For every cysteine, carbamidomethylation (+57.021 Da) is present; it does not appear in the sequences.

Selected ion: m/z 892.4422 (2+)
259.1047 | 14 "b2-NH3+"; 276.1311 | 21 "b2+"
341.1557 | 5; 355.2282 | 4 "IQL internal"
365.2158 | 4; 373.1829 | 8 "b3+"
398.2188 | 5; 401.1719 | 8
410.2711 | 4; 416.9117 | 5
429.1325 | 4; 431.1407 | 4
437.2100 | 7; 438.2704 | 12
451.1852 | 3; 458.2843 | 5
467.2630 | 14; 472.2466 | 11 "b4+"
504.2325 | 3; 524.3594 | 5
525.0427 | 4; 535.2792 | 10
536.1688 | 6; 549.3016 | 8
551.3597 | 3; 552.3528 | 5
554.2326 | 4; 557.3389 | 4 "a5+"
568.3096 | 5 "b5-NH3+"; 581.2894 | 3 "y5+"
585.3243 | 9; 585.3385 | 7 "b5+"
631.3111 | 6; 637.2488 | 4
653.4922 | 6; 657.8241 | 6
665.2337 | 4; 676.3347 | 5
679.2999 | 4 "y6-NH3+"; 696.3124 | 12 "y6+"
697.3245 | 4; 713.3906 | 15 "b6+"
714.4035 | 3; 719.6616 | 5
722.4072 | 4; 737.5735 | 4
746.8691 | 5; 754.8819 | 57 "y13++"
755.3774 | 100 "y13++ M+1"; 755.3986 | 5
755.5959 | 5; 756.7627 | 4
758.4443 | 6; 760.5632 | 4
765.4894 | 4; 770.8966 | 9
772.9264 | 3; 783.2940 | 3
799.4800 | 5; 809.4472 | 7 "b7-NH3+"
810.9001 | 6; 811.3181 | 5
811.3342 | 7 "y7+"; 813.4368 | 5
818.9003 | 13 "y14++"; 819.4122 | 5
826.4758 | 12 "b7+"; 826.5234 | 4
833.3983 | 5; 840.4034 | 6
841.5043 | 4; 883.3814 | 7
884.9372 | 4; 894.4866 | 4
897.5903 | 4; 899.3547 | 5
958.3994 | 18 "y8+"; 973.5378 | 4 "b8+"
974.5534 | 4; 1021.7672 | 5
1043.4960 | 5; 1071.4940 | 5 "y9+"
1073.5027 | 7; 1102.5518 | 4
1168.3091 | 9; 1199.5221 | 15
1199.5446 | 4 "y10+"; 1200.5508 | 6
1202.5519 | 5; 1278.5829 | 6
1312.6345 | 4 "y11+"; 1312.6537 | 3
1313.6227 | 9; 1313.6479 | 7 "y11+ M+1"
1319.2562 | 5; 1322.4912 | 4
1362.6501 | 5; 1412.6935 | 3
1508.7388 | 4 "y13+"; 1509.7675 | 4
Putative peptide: FQPVIQLFDDN[Deamidated]GYVK - probable
Modified residues: deamidation on N11
Molecular formula: C84H122N18O25
Share of listed intensity explained: 46%
Cleavages seen: 10 of 14
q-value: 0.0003
Measured neutral mass: 1782.870 Da

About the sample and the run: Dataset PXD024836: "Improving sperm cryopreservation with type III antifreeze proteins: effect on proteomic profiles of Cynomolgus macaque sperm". The digest was prepared with trypsin. Spectrometer: timsTOF Pro.